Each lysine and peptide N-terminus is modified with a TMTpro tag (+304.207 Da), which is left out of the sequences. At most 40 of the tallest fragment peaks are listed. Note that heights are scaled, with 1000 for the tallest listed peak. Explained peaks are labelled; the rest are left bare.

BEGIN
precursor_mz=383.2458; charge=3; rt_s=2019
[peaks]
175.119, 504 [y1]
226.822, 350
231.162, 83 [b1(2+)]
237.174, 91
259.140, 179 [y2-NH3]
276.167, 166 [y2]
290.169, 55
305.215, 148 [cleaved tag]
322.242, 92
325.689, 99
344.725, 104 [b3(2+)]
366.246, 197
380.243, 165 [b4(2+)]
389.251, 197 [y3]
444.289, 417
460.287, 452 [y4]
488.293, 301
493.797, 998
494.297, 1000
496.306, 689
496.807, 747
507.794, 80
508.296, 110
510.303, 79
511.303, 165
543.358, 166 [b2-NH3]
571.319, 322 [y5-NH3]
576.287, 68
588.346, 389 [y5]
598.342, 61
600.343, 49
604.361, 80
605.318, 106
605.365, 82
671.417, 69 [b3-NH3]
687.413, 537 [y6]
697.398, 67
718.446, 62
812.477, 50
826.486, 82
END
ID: RVQALTR - 99%
PTMs: only the fixed ones | Precursor error: -0.2 ppm | Backbone bonds with an ion: 6 of 6 | Protein match: Motility protein A (motA, Q6URI1) | Residues: 210-216 | Organism: Bdellovibrio bacteriovorus | Measured neutral mass: 1146.716 Da

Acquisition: Sample origin: Bdellovibrio bacteriovorus HD100. The sample: strain: HD100 and K-12 MG1655; material: cell pellet; genotype: wild type; medium: Ca/HEPES buffer. Peptides were generated by digestion with trypsin. Note that the instrument was Orbitrap Fusion Lumos.